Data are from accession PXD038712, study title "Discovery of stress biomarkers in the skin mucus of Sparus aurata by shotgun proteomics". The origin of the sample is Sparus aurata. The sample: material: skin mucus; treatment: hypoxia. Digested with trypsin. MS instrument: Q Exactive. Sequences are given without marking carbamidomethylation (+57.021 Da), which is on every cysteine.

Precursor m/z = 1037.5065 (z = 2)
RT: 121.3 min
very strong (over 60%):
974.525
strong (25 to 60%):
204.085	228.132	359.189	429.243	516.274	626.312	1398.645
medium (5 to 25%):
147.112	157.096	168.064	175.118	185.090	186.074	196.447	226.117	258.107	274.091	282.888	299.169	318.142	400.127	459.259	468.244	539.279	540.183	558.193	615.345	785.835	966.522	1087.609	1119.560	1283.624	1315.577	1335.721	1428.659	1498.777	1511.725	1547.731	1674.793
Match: EQCGTYTFIPYVVSPQGK
Estimated probability: 0.90
Modifications: only the fixed ones
Precursor mass error: +5.2 ppm
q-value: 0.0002
From protein: mitogen-activated protein kinase kinase kinase (MAP3K6, A0A671XJC7)
Protein positions: 158-175
Species: Sparus aurata
Neutral mass: 2072.998 Da
Residues the ladder does not order: E1-Q2, C3-T5, T7-F8, P10-V12, P15-G17
Explained peaks:
147.11 → y1
258.11 → b2
400.13 → b3-H2O
429.24 → y4
459.26 → TFIP internal
516.27 → y5
558.19 → b5-H2O
615.35 → y6
974.53 → y9
1087.61 → y10
1335.72 → y12
1498.78 → y13